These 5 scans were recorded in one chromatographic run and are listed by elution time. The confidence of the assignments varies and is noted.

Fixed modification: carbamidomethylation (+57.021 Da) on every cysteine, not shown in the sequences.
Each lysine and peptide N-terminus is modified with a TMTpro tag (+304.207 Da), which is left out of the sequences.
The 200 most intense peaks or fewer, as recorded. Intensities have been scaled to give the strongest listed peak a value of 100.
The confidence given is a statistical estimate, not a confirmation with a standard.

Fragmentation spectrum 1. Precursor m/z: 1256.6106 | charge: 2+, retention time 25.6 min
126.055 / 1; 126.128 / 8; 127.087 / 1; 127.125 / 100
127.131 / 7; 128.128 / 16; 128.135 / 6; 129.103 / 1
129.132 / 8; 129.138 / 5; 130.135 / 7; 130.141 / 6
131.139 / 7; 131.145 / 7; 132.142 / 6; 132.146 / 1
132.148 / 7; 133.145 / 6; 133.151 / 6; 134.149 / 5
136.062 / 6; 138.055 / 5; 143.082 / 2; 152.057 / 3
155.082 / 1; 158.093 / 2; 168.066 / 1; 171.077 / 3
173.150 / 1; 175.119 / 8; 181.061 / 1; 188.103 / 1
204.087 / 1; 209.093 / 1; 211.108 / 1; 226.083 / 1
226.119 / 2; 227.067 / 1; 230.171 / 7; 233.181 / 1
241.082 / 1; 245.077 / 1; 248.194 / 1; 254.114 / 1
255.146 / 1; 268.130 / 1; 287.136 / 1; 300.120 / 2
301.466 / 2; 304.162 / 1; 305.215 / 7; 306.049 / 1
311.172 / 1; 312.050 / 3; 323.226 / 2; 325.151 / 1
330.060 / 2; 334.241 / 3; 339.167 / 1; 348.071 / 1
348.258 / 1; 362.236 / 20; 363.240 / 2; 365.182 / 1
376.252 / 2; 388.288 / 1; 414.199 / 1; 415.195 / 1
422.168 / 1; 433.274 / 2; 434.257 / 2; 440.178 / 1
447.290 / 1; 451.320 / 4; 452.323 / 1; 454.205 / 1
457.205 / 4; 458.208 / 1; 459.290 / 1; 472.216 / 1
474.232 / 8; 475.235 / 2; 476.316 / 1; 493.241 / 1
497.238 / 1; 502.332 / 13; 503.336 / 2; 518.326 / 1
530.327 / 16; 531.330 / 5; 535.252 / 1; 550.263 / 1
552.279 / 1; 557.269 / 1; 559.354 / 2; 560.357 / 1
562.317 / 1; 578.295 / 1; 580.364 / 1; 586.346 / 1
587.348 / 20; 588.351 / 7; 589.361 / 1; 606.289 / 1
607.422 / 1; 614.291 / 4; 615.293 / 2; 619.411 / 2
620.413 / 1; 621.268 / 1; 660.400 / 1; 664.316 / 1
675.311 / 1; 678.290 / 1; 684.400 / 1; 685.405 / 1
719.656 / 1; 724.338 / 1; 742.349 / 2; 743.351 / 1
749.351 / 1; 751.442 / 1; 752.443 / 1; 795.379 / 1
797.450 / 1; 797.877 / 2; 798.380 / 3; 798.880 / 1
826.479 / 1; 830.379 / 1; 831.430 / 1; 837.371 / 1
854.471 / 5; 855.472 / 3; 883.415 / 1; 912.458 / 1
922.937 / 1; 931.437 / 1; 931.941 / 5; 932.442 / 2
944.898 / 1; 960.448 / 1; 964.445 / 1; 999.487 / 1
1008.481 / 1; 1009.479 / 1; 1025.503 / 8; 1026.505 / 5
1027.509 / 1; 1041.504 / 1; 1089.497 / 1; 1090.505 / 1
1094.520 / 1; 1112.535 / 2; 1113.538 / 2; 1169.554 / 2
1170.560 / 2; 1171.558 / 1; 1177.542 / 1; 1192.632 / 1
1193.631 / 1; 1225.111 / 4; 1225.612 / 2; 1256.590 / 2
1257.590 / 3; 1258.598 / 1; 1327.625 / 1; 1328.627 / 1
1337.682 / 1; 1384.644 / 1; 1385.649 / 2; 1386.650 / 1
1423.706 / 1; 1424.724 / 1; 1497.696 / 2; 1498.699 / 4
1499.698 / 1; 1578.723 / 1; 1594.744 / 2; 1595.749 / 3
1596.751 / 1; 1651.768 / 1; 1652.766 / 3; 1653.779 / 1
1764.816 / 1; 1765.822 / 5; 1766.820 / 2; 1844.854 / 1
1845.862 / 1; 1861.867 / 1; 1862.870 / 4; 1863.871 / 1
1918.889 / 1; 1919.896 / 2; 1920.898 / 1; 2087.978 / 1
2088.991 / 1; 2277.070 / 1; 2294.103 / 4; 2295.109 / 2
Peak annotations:
175.119,y(1) +R
304.162,y(2) +E
474.232,y(4) +P[Oxidation]G
621.268,y(5) +M[Oxidation]
678.290,y(6) +G
1089.497,y(10)
362.236,b(1) +G
459.290,b(2) +P
530.327,b(3) +A
587.348,b(4) +G
684.400,b(5) +P
797.450,b(6) +P[Oxidation]
854.471,b(7) +G
1192.632,b(11)
1423.706,b(14) +SGS
158.093,y(1)-17
287.136,y(2)-17
457.205,y(4)-17
557.269,y(5)-64
614.291,y(6)-64
742.349,y(7)-64
912.458,y(9)-64
1025.503,y(10)-64
1112.535,y(11)-64
1169.554,y(12)-64
1256.590,y(13)-64
1327.625,y(14)-64
1384.644,y(15)-64
1497.696,y(16)-64
1594.744,y(17)-64
1651.768,y(18)-64
1764.816,y(19)-64
1861.867,y(20)-64
1918.889,y(21)-64
334.241,a(1)
502.332,a(3)
559.354,a(4)
826.479,a(7)
226.119,int. PAG
268.130,int. GPP[Oxidation]
300.120,int. P[Oxidation]GE
325.151,int. GPP[Oxidation]G
339.167,int. AGPP[Oxidation]
365.182,int. PP[Oxidation]GP
493.241,int. PAGPP[Oxidation]G
535.252,int. PP[Oxidation]GPP[Oxidation]G
305.215,intact tag
126.128,reporter
127.125,reporter
127.131,reporter
128.128,reporter
128.135,reporter
129.132,reporter
129.138,reporter
130.135,reporter
130.141,reporter
131.139,reporter
131.145,reporter
132.142,reporter
132.146,reporter
132.148,reporter
133.145,reporter
133.151,reporter
134.149,reporter
363.240,b(1)+i
458.208,y(4)-17+i
475.235,y(4)+i
503.336,a(3)+i
531.330,b(3)+i
560.357,a(4)+i
588.351,b(4)+i
615.293,y(6)-64+i
685.405,b(5)+i
743.351,y(7)-64+i
855.472,b(7)+i
1026.505,y(10)-64+i
1027.509,y(10)-64+2i
1090.505,y(10)+i
1113.538,y(11)-64+i
1170.560,y(12)-64+i
1171.558,y(12)-64+2i
1193.631,b(11)+i
1257.590,y(13)-64+i
1258.598,y(13)-64+2i
1328.627,y(14)-64+i
1385.649,y(15)-64+i
1386.650,y(15)-64+2i
1595.749,y(17)-64+i
1596.751,y(17)-64+2i
Peptide candidates: {"GPAGPP[Oxidation]GPP[Oxidation]GASGSP[Oxidation]GLQGM[Oxidation]P[Oxidation]GER": "30%", "GPAGPP[Oxidation]GP[Oxidation]P[Oxidation]GASGSP[Oxidation]GLQGMP[Oxidation]GER": "5%"}
The doubt is over which residue is modified.

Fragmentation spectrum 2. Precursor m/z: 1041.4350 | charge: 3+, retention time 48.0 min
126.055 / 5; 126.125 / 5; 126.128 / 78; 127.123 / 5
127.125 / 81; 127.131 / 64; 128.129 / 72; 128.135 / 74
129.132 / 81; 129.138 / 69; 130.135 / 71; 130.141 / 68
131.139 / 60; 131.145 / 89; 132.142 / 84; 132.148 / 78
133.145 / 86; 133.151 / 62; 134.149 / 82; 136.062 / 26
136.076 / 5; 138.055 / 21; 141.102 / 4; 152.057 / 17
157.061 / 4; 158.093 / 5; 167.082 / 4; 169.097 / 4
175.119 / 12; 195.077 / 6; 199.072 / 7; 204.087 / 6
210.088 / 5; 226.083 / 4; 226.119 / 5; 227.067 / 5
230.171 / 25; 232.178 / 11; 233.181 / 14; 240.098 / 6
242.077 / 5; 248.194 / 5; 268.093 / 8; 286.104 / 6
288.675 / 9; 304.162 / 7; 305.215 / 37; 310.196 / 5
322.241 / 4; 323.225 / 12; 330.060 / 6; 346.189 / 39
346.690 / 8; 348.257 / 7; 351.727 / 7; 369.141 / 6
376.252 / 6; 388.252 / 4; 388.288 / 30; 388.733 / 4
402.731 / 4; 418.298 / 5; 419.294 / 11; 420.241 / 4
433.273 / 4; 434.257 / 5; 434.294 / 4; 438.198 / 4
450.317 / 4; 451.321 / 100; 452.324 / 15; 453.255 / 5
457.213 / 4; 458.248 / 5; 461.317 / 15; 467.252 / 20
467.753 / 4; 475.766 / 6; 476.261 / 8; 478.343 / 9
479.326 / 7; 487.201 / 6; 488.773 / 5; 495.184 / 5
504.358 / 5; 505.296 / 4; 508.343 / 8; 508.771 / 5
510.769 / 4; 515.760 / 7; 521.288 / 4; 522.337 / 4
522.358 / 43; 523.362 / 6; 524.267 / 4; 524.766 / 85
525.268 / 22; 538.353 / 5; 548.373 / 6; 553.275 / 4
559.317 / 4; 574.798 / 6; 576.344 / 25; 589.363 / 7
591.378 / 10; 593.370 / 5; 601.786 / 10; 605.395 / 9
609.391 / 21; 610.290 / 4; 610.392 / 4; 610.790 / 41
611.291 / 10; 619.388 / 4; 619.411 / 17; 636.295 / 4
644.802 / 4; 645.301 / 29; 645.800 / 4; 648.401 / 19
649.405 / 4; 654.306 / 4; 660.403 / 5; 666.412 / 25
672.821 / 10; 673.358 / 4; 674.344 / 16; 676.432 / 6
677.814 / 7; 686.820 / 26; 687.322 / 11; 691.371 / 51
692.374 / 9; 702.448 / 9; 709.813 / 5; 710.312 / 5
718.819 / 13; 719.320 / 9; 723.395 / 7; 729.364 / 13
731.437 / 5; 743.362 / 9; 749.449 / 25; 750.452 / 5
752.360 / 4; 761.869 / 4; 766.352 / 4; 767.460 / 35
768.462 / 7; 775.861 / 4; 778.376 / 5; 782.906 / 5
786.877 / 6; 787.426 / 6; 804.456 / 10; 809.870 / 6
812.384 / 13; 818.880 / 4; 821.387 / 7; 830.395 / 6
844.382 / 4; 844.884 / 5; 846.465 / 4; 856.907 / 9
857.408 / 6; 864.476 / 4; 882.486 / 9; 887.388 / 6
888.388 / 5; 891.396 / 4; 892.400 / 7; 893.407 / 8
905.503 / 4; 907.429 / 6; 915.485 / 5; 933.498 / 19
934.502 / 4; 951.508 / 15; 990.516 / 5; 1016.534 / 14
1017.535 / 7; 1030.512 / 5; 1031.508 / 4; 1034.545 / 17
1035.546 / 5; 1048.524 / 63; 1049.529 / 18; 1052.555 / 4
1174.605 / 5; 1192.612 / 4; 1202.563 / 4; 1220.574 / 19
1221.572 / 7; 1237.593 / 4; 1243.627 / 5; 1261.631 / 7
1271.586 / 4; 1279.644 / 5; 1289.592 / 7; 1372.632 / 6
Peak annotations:
451.321,y(1) +K
522.358,y(2) +A
609.391,y(3) +S
666.412,y(4) +G
767.460,y(5) +T
882.486,y(6) +D
461.317,b(1) +R
576.344,b(2) +D
288.675,b(2)^2
691.371,b(3) +D
346.189,b(3)^2
804.456,b(4) +I
402.731,b(4)^2
933.498,b(5) +E
467.252,b(5)^2
1048.524,b(6) +D
524.766,b(6)^2
553.275,b(7)^2 +G
1220.574,b(8) +D
610.790,b(8)^2
434.294,y(1)-17
591.378,y(3)-18
648.401,y(4)-18
749.449,y(5)-18
864.476,y(6)-18
951.508,y(7)-98
476.261,y(7)-98^2
1052.555,y(8)-98
559.317,b(2)-17
673.358,b(3)-18
674.344,b(3)-17
787.426,b(4)-17
915.485,b(5)-18
458.248,b(5)-18^2
1030.512,b(6)-18
515.760,b(6)-18^2
1202.563,b(8)-18
601.786,b(8)-18^2
1289.592,b(9)-98
645.301,b(9)-98^2
718.819,b(10)-98^2
818.880,b(12)-98^2
905.503,a(5)
305.215,intact tag
126.125,reporter
126.128,reporter
127.123,reporter
127.125,reporter
127.131,reporter
128.129,reporter
128.135,reporter
129.132,reporter
129.138,reporter
130.135,reporter
130.141,reporter
131.139,reporter
131.145,reporter
132.142,reporter
132.148,reporter
133.145,reporter
133.151,reporter
134.149,reporter
346.690,b(3)^2+i
452.324,y(1)+i
467.753,b(5)^2+i
523.362,y(2)+i
525.268,b(6)^2+i
610.392,y(3)+i
611.291,b(8)^2+i
645.800,b(9)-98^2+i
649.405,y(4)-18+i
692.374,b(3)+i
719.320,b(10)-98^2+i
750.452,y(5)-18+i
768.462,y(5)+i
934.502,b(5)+i
1031.508,b(6)-18+i
1049.529,b(6)+i
1221.572,b(8)+i
Peptide candidates: {"RDDIEDGDS[Phospho]M[Oxidation]ISS[Phospho]ATS[Phospho]DTGSAK": "35%", "RDDIEDGDS[Phospho]M[Oxidation]IS[Phospho]SATS[Phospho]DTGSAK": "25%", "RDDIEDGDS[Phospho]M[Oxidation]ISSAT[Phospho]S[Phospho]DTGSAK": "25%"}
The doubt is over which residue is modified.

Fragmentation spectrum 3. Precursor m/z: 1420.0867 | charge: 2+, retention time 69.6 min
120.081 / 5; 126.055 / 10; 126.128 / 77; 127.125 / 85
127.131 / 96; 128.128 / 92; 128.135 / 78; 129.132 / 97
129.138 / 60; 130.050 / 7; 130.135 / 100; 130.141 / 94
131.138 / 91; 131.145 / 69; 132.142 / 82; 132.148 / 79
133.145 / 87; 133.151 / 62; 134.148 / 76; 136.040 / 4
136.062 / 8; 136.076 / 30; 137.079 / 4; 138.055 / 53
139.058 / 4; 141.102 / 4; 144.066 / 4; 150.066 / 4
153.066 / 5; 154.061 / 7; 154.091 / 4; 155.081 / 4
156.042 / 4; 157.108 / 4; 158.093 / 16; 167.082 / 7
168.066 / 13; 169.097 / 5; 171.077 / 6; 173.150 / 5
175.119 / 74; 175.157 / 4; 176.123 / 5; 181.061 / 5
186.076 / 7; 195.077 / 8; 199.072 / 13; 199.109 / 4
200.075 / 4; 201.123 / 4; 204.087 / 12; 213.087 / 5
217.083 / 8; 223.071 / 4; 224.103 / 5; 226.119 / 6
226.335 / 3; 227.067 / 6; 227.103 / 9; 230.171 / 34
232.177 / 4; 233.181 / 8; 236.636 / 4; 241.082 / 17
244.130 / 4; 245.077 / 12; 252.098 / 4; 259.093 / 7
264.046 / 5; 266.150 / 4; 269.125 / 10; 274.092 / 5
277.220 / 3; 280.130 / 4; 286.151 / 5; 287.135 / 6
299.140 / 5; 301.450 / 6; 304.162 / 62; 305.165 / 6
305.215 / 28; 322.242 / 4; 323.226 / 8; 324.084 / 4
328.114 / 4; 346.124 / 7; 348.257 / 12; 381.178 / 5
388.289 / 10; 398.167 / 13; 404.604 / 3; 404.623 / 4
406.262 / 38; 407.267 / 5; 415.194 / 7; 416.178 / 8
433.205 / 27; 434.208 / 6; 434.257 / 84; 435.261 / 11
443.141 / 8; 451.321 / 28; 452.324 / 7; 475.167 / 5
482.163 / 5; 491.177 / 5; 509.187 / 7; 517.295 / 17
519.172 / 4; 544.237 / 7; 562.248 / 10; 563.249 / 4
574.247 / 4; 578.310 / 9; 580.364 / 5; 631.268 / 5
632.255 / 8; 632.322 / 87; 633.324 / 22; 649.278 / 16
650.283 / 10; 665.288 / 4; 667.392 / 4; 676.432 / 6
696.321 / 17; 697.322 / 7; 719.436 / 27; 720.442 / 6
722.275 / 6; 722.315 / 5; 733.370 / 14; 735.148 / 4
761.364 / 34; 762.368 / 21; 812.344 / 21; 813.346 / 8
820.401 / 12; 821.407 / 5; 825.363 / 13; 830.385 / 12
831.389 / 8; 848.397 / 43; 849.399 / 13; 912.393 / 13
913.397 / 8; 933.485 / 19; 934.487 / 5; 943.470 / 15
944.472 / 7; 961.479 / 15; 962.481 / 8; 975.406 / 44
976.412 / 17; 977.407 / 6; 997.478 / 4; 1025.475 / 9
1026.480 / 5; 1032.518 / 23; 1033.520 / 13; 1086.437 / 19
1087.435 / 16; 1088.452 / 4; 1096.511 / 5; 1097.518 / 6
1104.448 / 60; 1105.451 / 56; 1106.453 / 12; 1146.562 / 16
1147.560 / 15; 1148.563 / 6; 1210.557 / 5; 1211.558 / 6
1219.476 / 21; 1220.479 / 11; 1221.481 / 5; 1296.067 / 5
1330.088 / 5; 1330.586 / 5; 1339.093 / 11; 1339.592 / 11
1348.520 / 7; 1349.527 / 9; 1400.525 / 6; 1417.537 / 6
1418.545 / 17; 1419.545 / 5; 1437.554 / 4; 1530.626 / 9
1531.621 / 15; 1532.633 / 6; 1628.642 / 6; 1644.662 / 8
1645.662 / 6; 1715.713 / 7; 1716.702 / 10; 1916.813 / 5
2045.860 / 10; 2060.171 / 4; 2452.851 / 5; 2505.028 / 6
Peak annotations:
175.119,y(1) +R
304.162,y(2) +E
433.205,y(3) +E
562.248,y(4) +E
649.278,y(5) +S
812.344,y(6) +Y
975.406,y(7) +Y
1104.448,y(8) +E
1219.476,y(9) +D
1348.520,y(10) +E
434.257,b(1) +E
696.321,b(3) +M[Oxidation]D
825.363,b(4) +E
912.393,b(5) +S
1025.475,b(6) +L
1096.511,b(7) +A
1210.557,b(8) +N
157.108,y(1)-18
158.093,y(1)-17
286.151,y(2)-18
287.135,y(2)-17
415.194,y(3)-18
416.178,y(3)-17
544.237,y(4)-18
631.268,y(5)-18
632.255,y(5)-17
1086.437,y(8)-18
1417.537,y(11)-98
1530.626,y(12)-98
1644.662,y(13)-98
1715.713,y(14)-98
517.295,b(2)-64
632.322,b(3)-64
761.364,b(4)-64
848.397,b(5)-64
961.479,b(6)-64
1032.518,b(7)-64
1146.562,b(8)-64
1716.702,b(12)-18
406.262,a(1)
997.478,a(6)
199.072,int. ES-18
201.123,int. SL
217.083,int. ES
227.067,int. DE-18
241.082,int. EE-18
245.077,int. DE
259.093,int. EE
328.114,int. SEE-18
346.124,int. SEE
475.167,int. SEEE
509.187,int. YSEE
136.076,imm. Y
305.215,intact tag
126.128,reporter
127.125,reporter
127.131,reporter
128.128,reporter
128.135,reporter
129.132,reporter
129.138,reporter
130.135,reporter
130.141,reporter
131.138,reporter
131.145,reporter
132.142,reporter
132.148,reporter
133.145,reporter
133.151,reporter
134.148,reporter
137.079,imm. Y+i
176.123,y(1)+i
200.075,int. ES-18+i
305.165,y(2)+i
407.267,a(1)+i
434.208,y(3)+i
435.261,b(1)+i
563.249,y(4)+i
633.324,b(3)-64+i
650.283,y(5)+i
697.322,b(3)+i
762.368,b(4)-64+i
813.346,y(6)+i
849.399,b(5)-64+i
913.397,b(5)+i
962.481,b(6)-64+i
976.412,y(7)+i
977.407,y(7)+2i
1026.480,b(6)+i
1033.520,b(7)-64+i
1087.435,y(8)-18+i
1097.518,b(7)+i
1105.451,y(8)+i
1106.453,y(8)+2i
1147.560,b(8)-64+i
1148.563,b(8)-64+2i
1211.558,b(8)+i
1220.479,y(9)+i
1221.481,y(9)+2i
1349.527,y(10)+i
1418.545,y(11)-98+i
1419.545,y(11)-98+2i
1531.621,y(12)-98+i
1532.633,y(12)-98+2i
1645.662,y(13)-98+i
Peptide candidates: {"EM[Oxidation]DESLANLS[Phospho]EDEYYSEEER as its M+1 isotope": "95%"}

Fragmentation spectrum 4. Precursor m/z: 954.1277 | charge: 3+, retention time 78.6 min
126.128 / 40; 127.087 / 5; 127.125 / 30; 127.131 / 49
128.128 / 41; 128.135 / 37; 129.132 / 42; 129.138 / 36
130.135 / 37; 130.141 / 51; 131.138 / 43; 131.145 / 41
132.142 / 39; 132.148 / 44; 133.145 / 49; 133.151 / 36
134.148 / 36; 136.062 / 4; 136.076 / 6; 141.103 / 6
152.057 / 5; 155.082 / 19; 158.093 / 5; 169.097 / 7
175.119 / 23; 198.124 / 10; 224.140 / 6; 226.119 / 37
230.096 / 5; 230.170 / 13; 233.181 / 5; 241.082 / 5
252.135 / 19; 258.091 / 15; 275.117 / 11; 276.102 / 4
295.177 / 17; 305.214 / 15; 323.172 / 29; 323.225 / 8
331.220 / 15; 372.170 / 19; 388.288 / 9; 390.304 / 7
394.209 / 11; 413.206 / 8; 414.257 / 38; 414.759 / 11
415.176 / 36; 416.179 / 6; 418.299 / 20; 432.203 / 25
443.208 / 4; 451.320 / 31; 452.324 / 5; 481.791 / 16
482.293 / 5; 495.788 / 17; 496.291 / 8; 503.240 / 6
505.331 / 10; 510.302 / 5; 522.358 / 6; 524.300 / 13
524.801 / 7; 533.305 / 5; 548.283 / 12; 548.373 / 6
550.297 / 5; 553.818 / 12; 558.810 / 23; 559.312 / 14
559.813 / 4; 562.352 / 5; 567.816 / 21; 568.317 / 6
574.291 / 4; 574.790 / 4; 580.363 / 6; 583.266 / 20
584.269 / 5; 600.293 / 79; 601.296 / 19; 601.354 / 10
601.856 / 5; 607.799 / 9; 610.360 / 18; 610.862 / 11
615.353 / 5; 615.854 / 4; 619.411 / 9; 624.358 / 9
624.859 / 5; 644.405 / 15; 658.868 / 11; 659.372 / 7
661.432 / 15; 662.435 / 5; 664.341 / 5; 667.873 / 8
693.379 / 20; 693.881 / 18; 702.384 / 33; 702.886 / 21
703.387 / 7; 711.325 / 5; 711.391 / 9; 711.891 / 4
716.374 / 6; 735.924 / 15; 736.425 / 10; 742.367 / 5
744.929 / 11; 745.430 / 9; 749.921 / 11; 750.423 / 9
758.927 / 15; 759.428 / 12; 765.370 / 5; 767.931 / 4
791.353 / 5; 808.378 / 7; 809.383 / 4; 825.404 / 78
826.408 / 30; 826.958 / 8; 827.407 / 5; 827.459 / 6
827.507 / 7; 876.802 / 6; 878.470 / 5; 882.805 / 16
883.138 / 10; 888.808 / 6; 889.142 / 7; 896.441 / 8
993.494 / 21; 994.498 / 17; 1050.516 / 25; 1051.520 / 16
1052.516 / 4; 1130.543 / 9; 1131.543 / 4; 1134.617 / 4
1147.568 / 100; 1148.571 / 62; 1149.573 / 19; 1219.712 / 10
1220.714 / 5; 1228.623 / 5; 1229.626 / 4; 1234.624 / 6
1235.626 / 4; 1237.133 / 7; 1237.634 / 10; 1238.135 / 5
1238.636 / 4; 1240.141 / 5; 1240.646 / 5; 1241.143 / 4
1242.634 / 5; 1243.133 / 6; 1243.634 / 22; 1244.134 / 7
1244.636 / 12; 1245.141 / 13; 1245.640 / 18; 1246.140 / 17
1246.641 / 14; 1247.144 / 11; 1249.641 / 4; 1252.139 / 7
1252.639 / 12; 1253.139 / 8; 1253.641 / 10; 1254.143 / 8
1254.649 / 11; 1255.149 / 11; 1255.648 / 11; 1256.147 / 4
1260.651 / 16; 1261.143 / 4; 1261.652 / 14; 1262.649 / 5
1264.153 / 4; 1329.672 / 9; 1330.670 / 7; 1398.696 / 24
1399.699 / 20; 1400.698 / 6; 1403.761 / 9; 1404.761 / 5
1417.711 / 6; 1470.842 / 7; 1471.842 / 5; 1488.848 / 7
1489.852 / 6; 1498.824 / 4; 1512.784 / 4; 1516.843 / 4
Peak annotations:
175.119,y(1) +R
432.203,y(3) +PC
503.240,y(4) +A
600.293,y(5) +P
825.404,y(7) +PQ
413.206,y(7)^2
896.441,y(8) +A
993.494,y(9) +P
1050.516,y(10) +G
1147.568,y(11) +P
574.291,y(11)^2
1260.651,y(12) +L
418.299,b(1) +L
505.331,b(2) +S
661.432,b(3) +R
331.220,b(3)^2
1130.543,b(18)^2
158.093,y(1)-17
415.176,y(3)-17
583.266,y(5)-17
711.325,y(6)-17
808.378,y(7)-17
1243.634,y(12)-17
1329.672,y(13)-98
644.405,b(3)-17
827.507,b(5)-98
414.257,b(5)-98^2
495.788,b(6)-98^2
524.300,b(7)-98^2
1134.617,b(8)-98
567.816,b(8)-98^2
607.799,b(8)-18^2
624.358,b(9)-98^2
664.341,b(9)-18^2
667.873,b(10)-98^2
791.353,b(11)-18^2
390.304,a(1)
127.087,int. PG-28
141.103,int. PA-28
155.082,int. PG
169.097,int. PA
198.124,int. PQ-28
226.119,int. PQ
230.096,int. PC-28
252.135,int. PGP
258.091,int. PC
323.172,int. PQP
394.209,int. PAPQ
548.283,int. PGPAPQ
136.076,imm. Y
305.214,intact tag
126.128,reporter
127.125,reporter
127.131,reporter
128.128,reporter
128.135,reporter
129.132,reporter
129.138,reporter
130.135,reporter
130.141,reporter
131.138,reporter
131.145,reporter
132.142,reporter
132.148,reporter
133.145,reporter
133.151,reporter
134.148,reporter
414.759,b(5)-98^2+i
416.179,y(3)-17+i
496.291,b(6)-98^2+i
524.801,b(7)-98^2+i
568.317,b(8)-98^2+i
574.790,y(11)^2+i
584.269,y(5)-17+i
601.296,y(5)+i
624.859,b(9)-98^2+i
662.435,b(3)+i
809.383,y(7)-17+i
826.408,y(7)+i
827.407,y(7)+2i
994.498,y(9)+i
1051.520,y(10)+i
1052.516,y(10)+2i
1148.571,y(11)+i
1149.573,y(11)+2i
1244.636,y(12)-17+i
1245.640,y(12)-17+2i
1246.641,y(12)-17+3i
1261.652,y(12)+i
1262.649,y(12)+2i
1330.670,y(13)-98+i
Peptide candidates: {"LSRPS[Phospho]YGSISS[Phospho]LPGPAPQPAPCR as its M+1 isotope": "95%"}

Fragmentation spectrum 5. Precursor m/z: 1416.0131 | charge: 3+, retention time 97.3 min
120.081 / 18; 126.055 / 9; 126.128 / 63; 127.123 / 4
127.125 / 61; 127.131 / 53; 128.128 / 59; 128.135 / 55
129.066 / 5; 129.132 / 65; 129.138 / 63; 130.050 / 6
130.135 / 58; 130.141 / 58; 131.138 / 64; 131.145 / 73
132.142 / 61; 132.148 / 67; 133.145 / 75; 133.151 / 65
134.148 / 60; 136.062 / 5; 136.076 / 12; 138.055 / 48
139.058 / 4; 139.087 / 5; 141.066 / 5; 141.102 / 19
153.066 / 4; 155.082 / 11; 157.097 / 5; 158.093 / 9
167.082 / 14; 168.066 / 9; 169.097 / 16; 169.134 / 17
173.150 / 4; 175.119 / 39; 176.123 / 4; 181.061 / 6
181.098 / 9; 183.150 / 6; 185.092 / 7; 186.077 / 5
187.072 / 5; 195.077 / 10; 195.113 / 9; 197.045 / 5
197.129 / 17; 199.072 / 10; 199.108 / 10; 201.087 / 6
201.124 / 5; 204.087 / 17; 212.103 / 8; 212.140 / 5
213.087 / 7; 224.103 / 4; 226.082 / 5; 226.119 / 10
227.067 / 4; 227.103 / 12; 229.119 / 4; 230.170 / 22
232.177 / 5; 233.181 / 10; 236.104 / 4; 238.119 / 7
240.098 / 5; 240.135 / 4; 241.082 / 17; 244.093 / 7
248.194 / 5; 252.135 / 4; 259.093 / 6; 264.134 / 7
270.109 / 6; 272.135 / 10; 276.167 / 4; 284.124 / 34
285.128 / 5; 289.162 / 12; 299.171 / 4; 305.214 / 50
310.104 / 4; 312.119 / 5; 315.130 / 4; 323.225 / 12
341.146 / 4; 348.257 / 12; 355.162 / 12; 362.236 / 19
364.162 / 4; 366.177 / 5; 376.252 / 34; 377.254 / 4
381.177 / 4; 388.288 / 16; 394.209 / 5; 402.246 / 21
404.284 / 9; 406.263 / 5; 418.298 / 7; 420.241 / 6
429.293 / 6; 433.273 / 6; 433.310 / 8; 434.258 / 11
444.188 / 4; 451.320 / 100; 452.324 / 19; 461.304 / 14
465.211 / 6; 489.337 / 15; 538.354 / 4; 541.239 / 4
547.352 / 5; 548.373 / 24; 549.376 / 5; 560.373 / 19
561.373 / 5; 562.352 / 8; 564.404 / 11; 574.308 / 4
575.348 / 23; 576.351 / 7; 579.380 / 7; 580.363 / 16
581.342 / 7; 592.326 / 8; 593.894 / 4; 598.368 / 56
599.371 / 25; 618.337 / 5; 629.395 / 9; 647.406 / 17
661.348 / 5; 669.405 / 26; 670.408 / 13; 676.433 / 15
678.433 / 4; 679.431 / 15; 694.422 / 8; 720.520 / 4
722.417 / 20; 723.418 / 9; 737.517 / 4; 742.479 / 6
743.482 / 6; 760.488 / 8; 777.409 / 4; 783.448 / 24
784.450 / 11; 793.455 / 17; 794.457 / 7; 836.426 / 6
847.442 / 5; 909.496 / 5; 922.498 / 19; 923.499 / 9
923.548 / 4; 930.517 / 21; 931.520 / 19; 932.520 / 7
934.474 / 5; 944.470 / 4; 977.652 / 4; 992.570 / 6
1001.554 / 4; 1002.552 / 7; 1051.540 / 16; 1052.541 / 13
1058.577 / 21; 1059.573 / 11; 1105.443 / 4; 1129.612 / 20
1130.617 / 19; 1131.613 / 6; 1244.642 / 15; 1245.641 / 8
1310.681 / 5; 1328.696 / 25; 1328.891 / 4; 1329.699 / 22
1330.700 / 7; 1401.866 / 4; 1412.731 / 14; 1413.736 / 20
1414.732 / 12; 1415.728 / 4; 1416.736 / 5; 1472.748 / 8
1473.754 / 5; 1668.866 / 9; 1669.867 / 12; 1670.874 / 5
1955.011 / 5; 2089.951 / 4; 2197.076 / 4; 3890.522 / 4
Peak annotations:
175.119,y(1) +R
618.337,y(5)
847.442,y(8) +AGT
934.474,y(9) +S
1328.696,y(13)
1472.748,y(15) +GS
1668.866,y(17) +PV
376.252,b(1) +A
489.337,b(2) +L
560.373,b(3) +A
647.406,b(4) +S
760.488,b(5) +I
923.548,b(6) +Y
2089.951,b(16)
158.093,y(1)-17
1310.681,y(13)-18
777.409,y(16)-18^2
629.395,b(4)-18
742.479,b(5)-18
992.570,b(7)-98
348.257,a(1)
120.081,imm. F
136.076,imm. Y
305.214,intact tag
126.128,reporter
127.123,reporter
127.125,reporter
127.131,reporter
128.128,reporter
128.135,reporter
129.132,reporter
129.138,reporter
130.135,reporter
130.141,reporter
131.138,reporter
131.145,reporter
132.142,reporter
132.148,reporter
133.145,reporter
133.151,reporter
134.148,reporter
176.123,y(1)+i
377.254,b(1)+i
561.373,b(3)+i
743.482,b(5)-18+i
1329.699,y(13)+i
1330.700,y(13)+2i
1473.754,y(15)+i
1669.867,y(17)+i
1670.874,y(17)+2i
Peptide candidates: {"ALASIYS[Phospho]PDHTNNSFSSNPSTPVGSPPSLSAGTAVWSR as its M+2 isotope": "45%", "ALASIY[Phospho]SPDHTN[Deamidated]NSFSSNPSTPVGSPPSLSAGTAVWSR as its M+1 isotope": "10%", "ALASIY[Phospho]SPDHTNN[Deamidated]SFSSNPSTPVGSPPSLSAGTAVWSR as its M+1 isotope": "10%", "ALASIY[Phospho]SPDHTNNSFSSN[Deamidated]PSTPVGSPPSLSAGTAVWSR as its M+1 isotope": "5%"}

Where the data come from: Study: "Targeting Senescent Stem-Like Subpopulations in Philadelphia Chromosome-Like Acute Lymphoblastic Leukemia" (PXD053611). The origin of the sample is Mus musculus. enzyme=trypsin. Mass spectrometer Q Exactive HF, fragmentation HCD.